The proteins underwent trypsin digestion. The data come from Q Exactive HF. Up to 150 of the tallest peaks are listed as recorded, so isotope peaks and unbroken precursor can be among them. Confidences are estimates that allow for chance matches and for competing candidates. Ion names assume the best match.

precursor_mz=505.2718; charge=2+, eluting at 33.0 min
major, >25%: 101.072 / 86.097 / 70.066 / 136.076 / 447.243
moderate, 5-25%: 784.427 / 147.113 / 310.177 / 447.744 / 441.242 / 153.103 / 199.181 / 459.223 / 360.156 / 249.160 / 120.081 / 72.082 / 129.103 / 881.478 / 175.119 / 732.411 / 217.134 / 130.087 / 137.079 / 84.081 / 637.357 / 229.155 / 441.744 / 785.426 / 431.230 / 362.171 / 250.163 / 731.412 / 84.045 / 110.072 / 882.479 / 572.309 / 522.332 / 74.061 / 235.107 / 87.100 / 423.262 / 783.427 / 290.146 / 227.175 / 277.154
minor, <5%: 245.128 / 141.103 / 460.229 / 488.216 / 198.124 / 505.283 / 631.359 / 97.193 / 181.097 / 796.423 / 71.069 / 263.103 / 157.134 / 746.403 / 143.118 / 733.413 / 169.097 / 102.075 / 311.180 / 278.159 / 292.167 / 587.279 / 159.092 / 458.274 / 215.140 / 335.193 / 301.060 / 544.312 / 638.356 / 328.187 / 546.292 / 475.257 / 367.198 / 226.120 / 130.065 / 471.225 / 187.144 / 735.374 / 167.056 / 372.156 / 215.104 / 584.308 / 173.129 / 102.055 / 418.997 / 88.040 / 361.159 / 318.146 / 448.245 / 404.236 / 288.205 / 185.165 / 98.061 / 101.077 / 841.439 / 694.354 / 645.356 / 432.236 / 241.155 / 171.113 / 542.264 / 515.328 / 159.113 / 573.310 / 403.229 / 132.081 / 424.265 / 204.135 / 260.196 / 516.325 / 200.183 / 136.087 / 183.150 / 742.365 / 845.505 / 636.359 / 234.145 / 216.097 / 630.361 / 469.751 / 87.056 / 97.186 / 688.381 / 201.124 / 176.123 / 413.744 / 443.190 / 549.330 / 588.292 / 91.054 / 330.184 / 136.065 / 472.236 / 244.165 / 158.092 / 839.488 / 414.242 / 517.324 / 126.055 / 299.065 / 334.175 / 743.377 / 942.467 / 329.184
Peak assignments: y1 +K 147.11, y2 +Y 310.18, y3 +L 423.26, y4 +V 522.33, y5 +D 637.36, y6 +F 784.43, y7 +P 881.48, y7(2+) 441.24, b2 +(cam)-AP 226.12, b4 +FD 488.22, b5 +V 587.28, y1-H2O 129.10, y1-NH3 130.09, y2-H2O 292.17, a1 101.07, a2 198.12, DV internal 215.10, PF-CO internal 217.13, FD-CO internal 235.11, PF internal 245.13, LY-CO internal 249.16, FD internal 263.10, LY internal 277.15, DVL internal 328.19, PFD internal 360.16, FDV internal 362.17, PFDV internal 459.22, FDVL internal 475.26, PFDVL internal 572.31, PFDVLY internal 735.37, immonium P 70.07, immonium V 72.08, immonium K-NH3 84.08, immonium L/I 86.10, immonium D 88.04, immonium F 120.08, immonium Y 136.08, immonium P 13C 71.07, immonium L/I 13C 87.10, a1 13C 102.08, immonium Y 13C 137.08, y2 13C 311.18, PFD internal 13C 361.16, y3 13C 424.27, y7(2+) 13C 441.74, PFDV internal 13C 460.23, PFDVL internal 13C 573.31, y5 13C 638.36, y6 13C 785.43, y7 13C 882.48
Possible sequences:
1. (cam)-APFDVLYK (0.90)
Formula: C49H72N10O13
Matched intensity: 65%
Cleavages seen: 7 of 7
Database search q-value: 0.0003
Observed mass: 1008.529 Da
Residues whose order the peaks leave open: none